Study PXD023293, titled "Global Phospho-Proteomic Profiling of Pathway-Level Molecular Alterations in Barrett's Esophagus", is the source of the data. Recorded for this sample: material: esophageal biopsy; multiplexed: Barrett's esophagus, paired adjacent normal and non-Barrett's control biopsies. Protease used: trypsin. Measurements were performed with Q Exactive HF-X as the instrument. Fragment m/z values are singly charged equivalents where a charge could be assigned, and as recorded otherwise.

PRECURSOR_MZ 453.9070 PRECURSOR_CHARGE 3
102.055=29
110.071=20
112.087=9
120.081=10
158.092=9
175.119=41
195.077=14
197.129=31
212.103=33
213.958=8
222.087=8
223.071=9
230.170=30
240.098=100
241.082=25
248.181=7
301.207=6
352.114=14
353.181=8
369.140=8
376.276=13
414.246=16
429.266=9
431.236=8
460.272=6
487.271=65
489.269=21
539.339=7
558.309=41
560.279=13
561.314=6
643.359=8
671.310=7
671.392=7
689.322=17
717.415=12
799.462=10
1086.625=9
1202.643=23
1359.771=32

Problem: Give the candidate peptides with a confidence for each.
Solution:
1. [TMT6plex]-AADALEEQQR [secure, 99%]

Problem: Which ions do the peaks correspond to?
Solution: y(1) = 175.119; y(3) = 431.236; y(4) = 560.279; y(5) = 689.322; b(1) = 301.207; b(3) = 487.271; b(4) = 558.309; b(5) = 671.392; y(1)-17 = 158.092; y(5)-18 = 671.310; immonium E = 102.055; immonium R-17 = 112.087; whole tag = 230.170

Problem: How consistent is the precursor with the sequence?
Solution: A theoretical m/z of 453.9070 puts the error at -0.1 ppm.

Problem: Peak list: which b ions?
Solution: b1, b3, b4 and b5.

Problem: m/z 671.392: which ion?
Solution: The identity of the m/z 671.392 peak is b(5): the first 5 residues (AADAL), charge 1+.

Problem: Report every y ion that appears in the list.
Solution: y1, y3, y4 and y5.